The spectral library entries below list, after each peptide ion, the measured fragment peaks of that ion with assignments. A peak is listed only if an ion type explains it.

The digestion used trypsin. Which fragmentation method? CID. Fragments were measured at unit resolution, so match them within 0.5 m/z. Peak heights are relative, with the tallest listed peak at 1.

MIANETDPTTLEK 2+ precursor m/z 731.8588
```
245.12 0.25 b2
542.37 0.22 b5-NH3
559.36 0.35 b5
610.12 0.23 y11^2
666.63 0.30 y12^2
688.44 0.83 y6
689.46 0.41 y6 M+1
722.85 0.75 prec-H2O^2
803.62 0.55 y7
804.56 0.20 y7 M+1
904.55 1.00 y8
905.52 0.50 y8 M+1
973.58 0.13 b9
1033.69 0.20 y9
1147.68 0.37 y10
1148.65 0.19 y10 M+1
1201.63 0.20 y11-NH3
1202.66 0.12 y11-NH3 M+1
1218.68 0.49 y11
1219.71 0.28 y11 M+1
```
How sure: almost certain